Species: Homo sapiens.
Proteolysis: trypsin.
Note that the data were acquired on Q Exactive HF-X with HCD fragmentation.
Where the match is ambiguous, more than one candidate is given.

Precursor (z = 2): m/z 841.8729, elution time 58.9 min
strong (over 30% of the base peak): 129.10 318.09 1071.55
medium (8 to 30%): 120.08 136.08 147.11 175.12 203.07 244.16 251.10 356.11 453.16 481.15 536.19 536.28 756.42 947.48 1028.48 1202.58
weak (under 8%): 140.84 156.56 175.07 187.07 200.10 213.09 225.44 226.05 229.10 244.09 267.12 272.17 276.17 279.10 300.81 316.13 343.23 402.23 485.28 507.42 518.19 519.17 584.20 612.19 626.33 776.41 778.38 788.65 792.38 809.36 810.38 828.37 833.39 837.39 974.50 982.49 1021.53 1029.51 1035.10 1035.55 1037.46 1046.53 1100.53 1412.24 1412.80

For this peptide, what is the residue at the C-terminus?
K, lysine.

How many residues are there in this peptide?
Peptide length = 16 residues.

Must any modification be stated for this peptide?
No reportable modification.

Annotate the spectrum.
147.11 → y1 +K
244.16 → y2 +P
402.23 → y4 +SA
756.42 → y8
974.50 → y10 +MS
1071.55 → y11 +P
536.28 → y11^2
1202.58 → y12 +M
203.07 → b2 +SD
318.09 → b3 +D
481.15 → b4 +Y
612.19 → b5 +M
129.10 → y1-H2O
175.07 → a2
453.16 → a4
584.20 → a5
229.10 → internal-MP
251.10 → internal-DY-CO
279.10 → internal-DY
316.13 → internal-PMS
136.08 → imm. Y

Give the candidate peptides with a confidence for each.
SDDYMPMSPASVSAPK
Chance of being right: 99%

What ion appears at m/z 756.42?
Peak at m/z 756.42, assigned y8: the last 8 residues (PASVSAPK), charge 1+.

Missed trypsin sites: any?
Zero.

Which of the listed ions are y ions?
y1, y2, y4, y8, y10, y11 and y12.

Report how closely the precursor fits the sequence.
Error -0.9 ppm vs. calculated m/z 841.8737.